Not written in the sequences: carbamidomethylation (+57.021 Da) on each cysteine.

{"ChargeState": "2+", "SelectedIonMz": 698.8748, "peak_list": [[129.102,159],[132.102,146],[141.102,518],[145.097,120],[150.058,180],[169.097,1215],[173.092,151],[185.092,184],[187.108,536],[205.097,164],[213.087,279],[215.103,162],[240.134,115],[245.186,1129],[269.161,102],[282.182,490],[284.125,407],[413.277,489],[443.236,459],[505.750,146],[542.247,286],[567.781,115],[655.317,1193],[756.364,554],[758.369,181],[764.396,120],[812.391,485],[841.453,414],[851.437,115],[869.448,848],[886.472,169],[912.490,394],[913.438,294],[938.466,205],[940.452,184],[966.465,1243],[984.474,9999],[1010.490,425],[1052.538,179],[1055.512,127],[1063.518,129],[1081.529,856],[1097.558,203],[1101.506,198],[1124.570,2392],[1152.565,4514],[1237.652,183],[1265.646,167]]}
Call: ATNRPDTLDPALL, probability 0.99
Chemical formula: C60H101N17O21; Calculated mass: 1395.7358 Da; Bonds covered: 9 of 12; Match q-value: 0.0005; Protein match: Probable 26S proteasome regulatory subunit 10B (rpt-4, O17071); Observed mass: 1395.735 Da; Cleavage: one end was not made by the enzyme; Order not shown by the fragments: A1-T2, N3-R4, P5-D6
Explained peaks:
mz,ion
132.10,y1
141.10,int(PA-CO)
145.10,a2
169.10,int(PA)
173.09,b2
185.09,int(PD-CO)
213.09,int(PD)
245.19,y2
282.18,int(PAL)
284.13,int(DPA)
413.28,y4
443.24,b4
542.25,int(PDTLD)
567.78,b11-H2O++
655.32,b6
756.36,b7
841.45,a8
851.44,b8-H2O
869.45,b8
966.47,b9-H2O
984.47,b9
1063.52,b10-H2O
1081.53,b10
1124.57,a11
1152.57,b11
1237.65,a12
1265.65,b12

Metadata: The sample is from Caenorhabditis elegans. For digestion, chymotrypsin was used.